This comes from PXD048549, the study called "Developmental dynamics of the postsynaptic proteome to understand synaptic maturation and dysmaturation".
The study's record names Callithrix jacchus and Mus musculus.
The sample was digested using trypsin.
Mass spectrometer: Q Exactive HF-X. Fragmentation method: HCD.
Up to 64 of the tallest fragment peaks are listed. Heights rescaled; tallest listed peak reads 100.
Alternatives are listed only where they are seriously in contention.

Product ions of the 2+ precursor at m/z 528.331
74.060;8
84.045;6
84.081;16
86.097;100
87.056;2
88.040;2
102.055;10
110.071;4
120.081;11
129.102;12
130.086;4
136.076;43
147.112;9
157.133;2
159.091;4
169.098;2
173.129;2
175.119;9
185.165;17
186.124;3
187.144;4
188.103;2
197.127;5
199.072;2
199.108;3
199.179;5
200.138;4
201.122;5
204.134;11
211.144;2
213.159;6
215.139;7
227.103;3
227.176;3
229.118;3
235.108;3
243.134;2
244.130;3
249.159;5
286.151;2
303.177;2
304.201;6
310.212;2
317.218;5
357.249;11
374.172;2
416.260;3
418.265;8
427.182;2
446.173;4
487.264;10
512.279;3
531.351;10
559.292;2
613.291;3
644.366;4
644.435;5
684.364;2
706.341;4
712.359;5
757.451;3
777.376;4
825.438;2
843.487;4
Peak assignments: imm. E-18 at 84.045, imm. K-17 at 84.081, imm. L/I at 86.097, imm. E at 102.055, y1-18 at 129.102, y1-17 at 130.086, y1 at 147.112, a2 at 185.165, b2 at 213.159, y3 at 357.249, int. LEM at 374.172, y7 at 843.487
Top hit: VLEMLLPLK
Estimated confidence: fairly high, 85%
Other contenders: nothing close
Mods: none; Formula: C50H90N10O12S; Bonds covered: 3 of 8; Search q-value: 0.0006; Order not shown by the fragments: V1-L2, E3-L6, P7-L8
Likely also present: KDFVSEAYLITLGK (3+, m/z 528.63): y2 at 204.134, b2 at 244.130, y3 at 317.218, y4 at 418.265, y5 at 531.351, y6 at 644.435, b6 at 706.341, b7 at 777.376